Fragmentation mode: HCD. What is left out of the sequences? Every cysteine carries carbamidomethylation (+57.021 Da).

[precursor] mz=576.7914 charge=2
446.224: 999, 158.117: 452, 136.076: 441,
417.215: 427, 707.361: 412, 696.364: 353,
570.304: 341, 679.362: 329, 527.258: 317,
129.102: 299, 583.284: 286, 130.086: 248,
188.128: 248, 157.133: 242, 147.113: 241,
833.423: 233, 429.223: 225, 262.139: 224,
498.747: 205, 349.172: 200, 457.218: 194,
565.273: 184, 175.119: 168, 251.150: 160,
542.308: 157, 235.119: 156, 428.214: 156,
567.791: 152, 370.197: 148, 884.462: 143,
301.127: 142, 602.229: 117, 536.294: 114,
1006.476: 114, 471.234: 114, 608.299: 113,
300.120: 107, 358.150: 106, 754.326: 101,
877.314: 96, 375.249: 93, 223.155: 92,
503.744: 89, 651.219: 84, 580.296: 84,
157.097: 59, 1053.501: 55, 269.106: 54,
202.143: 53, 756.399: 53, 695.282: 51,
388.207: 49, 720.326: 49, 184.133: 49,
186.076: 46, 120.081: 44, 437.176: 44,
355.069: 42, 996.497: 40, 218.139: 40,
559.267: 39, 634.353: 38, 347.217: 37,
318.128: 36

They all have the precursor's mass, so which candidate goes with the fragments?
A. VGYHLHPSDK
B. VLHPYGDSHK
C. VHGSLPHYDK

Candidate A, VGYHLHPSDK. Compare the matched b and y ions: 18 for A, 5 for B and 7 for C.

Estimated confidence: almost certain, 99%
Fragment ions:
- 129.102: a2
- 130.086: y1-NH3
- 136.076: imm(Y)
- 147.113: y1
- 157.097: b2
- 223.155: HL-CO internal
- 235.119: HP internal
- 251.150: HL internal
- 262.139: y2
- 300.120: PSD internal
- 301.127: YH internal
- 349.172: y3
- 358.150: GYH internal
- 388.207: HLH internal
- 417.215: y7²⁺
- 428.214: y4-H2O
- 429.223: a4
- 437.176: HPSD internal
- 446.224: y4
- 457.218: b4
- 471.234: GYHL internal
- 498.747: y8²⁺
- 503.744: b9²⁺
- 527.258: y9²⁺
- 542.308: a5
- 565.273: y5-H2O
- 567.791: p-H2O²⁺
- 570.304: b5
- 583.284: y5
- 679.362: a6
- 696.364: y6
- 707.361: b6
- 833.423: y7
- 996.497: y8
- 1006.476: b9
- 1053.501: y9